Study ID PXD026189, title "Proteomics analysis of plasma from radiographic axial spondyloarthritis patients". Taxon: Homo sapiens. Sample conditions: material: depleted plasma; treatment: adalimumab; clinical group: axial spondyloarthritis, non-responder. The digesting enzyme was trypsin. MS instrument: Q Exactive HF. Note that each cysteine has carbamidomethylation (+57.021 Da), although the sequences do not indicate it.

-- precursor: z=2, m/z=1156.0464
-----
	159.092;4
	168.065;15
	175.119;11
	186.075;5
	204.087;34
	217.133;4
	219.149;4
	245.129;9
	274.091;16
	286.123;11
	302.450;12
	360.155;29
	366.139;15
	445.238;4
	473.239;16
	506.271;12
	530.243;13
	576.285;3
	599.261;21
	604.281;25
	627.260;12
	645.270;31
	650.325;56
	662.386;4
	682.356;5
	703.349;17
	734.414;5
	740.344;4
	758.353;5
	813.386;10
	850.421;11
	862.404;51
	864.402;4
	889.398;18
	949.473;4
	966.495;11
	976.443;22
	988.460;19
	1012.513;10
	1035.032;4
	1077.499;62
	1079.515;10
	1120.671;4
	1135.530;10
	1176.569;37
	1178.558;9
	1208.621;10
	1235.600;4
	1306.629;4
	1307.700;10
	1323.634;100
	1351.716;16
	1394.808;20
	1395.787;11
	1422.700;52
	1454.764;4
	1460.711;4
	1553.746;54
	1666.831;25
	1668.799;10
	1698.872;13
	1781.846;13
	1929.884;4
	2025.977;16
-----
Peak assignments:
175.119: y1 +R
506.271: y4 +PAY
650.325: y6 +GS
862.404: y8 +PD
976.443: y9 +N
1077.499: y10 +T
1176.569: y11 +V
1323.634: y12 +F
1422.700: y13 +V
1553.746: y14 +M
1666.831: y15 +L
1781.846: y16 +D
2025.977: y18 +PF
286.123: b3 +PGM
530.243: b5 +PF
645.270: b6 +D
758.353: b7 +L
889.398: b8 +M
988.460: b9 +V
1135.530: b10 +F
576.285: y5-NH3
703.349: y13-NH3++
627.260: b6-H2O
740.344: b7-H2O
217.133: int. PF-CO
245.129: int. PF
360.155: int. PFD
473.239: int. PFDL
604.281: int. PFDLM
Candidate sequences: {"PGMPFDLMVFVTNPDGSPAYR": "99%"}
Modifications: none; Theoretical neutral mass: 2310.0813 Da; Error: -1.3 ppm; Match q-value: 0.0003; Source protein: Complement C3 (C3, P01024); Residues: 366-386; Residues the ladder does not order: P1-M3, P4-F5, P14-D15, G16-S17, P18-Y20